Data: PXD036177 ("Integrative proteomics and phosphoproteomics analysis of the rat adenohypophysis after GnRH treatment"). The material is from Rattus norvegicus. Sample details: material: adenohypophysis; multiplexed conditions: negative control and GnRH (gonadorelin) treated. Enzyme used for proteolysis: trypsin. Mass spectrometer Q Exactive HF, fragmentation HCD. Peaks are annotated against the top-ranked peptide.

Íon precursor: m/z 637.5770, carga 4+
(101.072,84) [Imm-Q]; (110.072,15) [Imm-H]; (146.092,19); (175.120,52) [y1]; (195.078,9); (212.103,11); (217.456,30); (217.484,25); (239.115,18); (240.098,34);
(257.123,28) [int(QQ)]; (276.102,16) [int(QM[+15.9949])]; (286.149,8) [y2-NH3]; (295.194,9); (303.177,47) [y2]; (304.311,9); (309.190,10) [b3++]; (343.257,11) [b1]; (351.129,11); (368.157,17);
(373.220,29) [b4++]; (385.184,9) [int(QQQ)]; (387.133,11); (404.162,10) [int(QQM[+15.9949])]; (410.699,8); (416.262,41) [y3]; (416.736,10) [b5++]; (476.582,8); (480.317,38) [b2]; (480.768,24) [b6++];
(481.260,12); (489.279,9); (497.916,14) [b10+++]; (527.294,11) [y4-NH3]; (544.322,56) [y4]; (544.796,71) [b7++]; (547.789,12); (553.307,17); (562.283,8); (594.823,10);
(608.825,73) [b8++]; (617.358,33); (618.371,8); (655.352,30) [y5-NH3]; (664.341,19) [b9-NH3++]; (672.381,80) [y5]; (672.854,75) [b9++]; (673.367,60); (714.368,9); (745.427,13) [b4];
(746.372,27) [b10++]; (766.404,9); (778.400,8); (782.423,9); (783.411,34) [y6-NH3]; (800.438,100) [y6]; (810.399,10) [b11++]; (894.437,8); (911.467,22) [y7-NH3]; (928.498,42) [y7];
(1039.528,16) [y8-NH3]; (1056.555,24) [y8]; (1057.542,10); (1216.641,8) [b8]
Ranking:
* [+229.1629]-LHHQSQQQQM[+15.9949]QQQQQLQR (0.99)
Modifications: a TMT 6/10/11-plex tag on the N-terminus and oxidation on M10
Mass error: +2.6 ppm
Explained intensity: 72%
Cleavages seen: 17 of 17
Taxon: Rattus norvegicus
Order taken from the database: none